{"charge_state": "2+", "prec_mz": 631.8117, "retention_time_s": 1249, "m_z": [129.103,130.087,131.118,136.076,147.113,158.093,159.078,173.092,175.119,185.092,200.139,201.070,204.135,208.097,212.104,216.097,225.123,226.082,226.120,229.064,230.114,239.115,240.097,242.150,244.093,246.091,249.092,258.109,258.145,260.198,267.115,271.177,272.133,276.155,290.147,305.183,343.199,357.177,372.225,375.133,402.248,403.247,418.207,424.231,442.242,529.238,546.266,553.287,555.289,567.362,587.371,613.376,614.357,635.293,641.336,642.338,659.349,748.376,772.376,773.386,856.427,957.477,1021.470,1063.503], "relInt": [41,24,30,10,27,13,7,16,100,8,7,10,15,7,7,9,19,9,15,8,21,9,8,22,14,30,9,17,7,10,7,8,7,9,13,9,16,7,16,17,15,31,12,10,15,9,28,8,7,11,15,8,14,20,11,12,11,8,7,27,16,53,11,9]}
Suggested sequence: IQTM(ox)NIQQDR
Estimated confidence: 99%
Modifications: oxidation on M4; Formula: C50H87N17O19S; Calculated mass: 1261.6085 Da; Intensity explained: 37%; Protein: Protein HflC (hflC, B4F269); Residues: 69-78; Measured neutral mass: 1261.609 Da; Residues whose order the peaks leave open: I1-Q2
Ion assignments:
y1 175.119
y2 290.147
y3 418.207
y4 546.266
y5 659.349
y6 773.386
y8 1021.470
b2 242.150
b3 343.199
y1-NH3 158.093
y2-H2O 272.133
y4-NH3 529.238
y5-H2O 641.336
y7-CH4SO 856.427
y8-CH4SO 957.477
b2-NH3 225.123
Probably mixed in: MNELMAQHTGK/2 at m/z 630.30, with y1 147.113, y2 204.135, b2 246.091, y3 305.183, b3 375.133, y4 442.242, y7 772.376

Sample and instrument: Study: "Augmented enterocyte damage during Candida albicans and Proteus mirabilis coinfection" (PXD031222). The study covers Candida albicans and Proteus mirabilis HI4320. Sample conditions: strain: HI4320; medium: KBM cell culture medium; treatment: none (unconditioned medium); time: 5 h. Enzyme: trypsin. MS instrument: Q Exactive HF.